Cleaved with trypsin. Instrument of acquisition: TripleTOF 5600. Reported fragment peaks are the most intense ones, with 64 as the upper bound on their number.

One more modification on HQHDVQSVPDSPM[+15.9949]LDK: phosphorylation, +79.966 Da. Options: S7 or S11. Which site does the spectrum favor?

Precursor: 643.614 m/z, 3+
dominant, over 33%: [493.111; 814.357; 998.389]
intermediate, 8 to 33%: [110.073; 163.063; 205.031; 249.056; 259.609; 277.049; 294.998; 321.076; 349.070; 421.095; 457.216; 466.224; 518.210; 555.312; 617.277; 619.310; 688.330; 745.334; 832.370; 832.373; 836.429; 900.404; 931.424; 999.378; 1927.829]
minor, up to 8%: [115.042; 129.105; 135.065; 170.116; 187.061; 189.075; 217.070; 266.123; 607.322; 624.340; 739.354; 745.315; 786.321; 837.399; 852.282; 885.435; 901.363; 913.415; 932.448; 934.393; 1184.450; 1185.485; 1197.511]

For b8++ at 466.224 and y8+ at 998.389, S11 gives a match and placement on S7 gives none. It is on S11, making the peptide HQHDVQSVPDS[+79.9663]PM[+15.9949]LDK.

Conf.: very high
Annotation: 110.07 = imm. H; 259.61 = b4++; 266.12 = b2+; 457.22 = b8-H2O++; 466.22 = b8++; 518.21 = b4+; 555.31 = y5-CH4SO+; 617.28 = b5+; 619.31 = y5+; 688.33 = y6-H3PO4+; 745.33 = b6+; 814.36 = b7-H2O+; 832.37 = b7+; 900.40 = y8-H3PO4+; 913.42 = b8-H2O+; 934.39 = y8-CH4SO+; 998.39 = y8+